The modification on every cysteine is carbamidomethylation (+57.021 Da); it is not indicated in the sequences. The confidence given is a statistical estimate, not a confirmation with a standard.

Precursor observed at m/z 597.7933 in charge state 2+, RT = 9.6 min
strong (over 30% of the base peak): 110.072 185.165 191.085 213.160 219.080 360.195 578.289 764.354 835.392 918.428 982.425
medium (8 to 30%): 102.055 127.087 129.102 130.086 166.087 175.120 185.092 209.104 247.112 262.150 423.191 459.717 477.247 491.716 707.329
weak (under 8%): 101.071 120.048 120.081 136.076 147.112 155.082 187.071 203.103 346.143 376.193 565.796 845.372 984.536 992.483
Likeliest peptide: LVM(+15.99)AGETTNSR, 99%
Modifications: oxidation on M3
Precursor error: +0.8 ppm
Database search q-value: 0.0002
Species: Homo sapiens
Precursor neutral mass: 1193.572 Da
Order not fixed by the main ion series: L1-V2
Peaks accounted for:
175.120 → y1
262.150 → y2
376.193 → y3
578.289 → y5
707.329 → y6
764.354 → y7
835.392 → y8
982.425 → y9
491.716 → y9++
213.160 → b2
360.195 → b3
918.428 → y9-CH4SO
459.717 → y9-CH4SO++
185.165 → a2
565.796 → precursor-CH4SO++
185.092 → TT-H2O internal
187.071 → GE internal
191.085 → M(+15.99)A-CO internal
203.103 → TT internal
219.080 → M(+15.99)A internal
247.112 → VM(+15.99) internal
102.055 → imm. E

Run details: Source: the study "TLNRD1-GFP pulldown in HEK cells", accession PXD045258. Origin (species): Homo sapiens. Enzyme used for proteolysis: trypsin. Note that the data were acquired on Orbitrap Fusion Lumos with HCD fragmentation.